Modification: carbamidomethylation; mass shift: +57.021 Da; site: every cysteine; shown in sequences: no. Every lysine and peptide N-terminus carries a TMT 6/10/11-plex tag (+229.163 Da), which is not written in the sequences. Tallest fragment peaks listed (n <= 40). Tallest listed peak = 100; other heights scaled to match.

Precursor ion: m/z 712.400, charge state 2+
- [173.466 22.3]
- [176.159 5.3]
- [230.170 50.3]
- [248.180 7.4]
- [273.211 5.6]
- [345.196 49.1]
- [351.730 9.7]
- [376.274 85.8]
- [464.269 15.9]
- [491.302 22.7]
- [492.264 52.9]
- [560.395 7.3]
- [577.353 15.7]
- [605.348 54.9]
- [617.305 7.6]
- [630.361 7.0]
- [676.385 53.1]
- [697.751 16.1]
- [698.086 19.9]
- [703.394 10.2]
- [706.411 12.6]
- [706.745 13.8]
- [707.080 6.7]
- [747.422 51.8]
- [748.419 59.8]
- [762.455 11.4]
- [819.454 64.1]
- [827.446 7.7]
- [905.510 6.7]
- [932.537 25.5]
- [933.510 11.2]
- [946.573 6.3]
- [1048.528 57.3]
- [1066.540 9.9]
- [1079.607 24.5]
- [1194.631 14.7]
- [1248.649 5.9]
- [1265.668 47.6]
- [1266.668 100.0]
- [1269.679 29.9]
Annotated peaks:
376.274,y1
491.302,y2
748.419,y4
819.454,y5
932.537,y6
1079.607,y7
345.196,b1
492.264,b2
605.348,b3
676.385,b4
747.422,b5
1048.528,b7
464.269,a2
577.353,a3
703.394,prec-H2O++
230.170,cleaved tag
First choice: DFIAAWDK
Probability correct: 0.99
Mods: only the fixed ones
Chemical formula: C62[13C]8H104N12[15N]2O17
Theoretical neutral mass: 1422.7913 Da
Share of listed intensity explained: 64%
Bond coverage: 7 of 7
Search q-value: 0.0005

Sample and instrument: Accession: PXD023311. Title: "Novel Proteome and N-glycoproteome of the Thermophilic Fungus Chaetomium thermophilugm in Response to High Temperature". Sampled organism(s): Thermochaetoides thermophila. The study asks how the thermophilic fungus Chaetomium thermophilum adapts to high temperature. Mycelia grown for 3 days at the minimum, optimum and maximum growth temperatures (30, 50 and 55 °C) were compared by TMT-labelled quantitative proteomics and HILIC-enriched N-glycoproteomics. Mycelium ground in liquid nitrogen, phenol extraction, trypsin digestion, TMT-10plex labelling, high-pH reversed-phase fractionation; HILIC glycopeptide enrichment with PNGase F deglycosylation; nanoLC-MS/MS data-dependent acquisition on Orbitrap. Sample conditions: strain: CGMCC 3.17990; material: mycelium; medium: CCM medium; time: 3 days growth; temperature: 30, 50 and 55 °C mixed in one TMT set; fraction: 5. Protease used: trypsin. Note that the data were acquired on Q Exactive Plus with HCD fragmentation.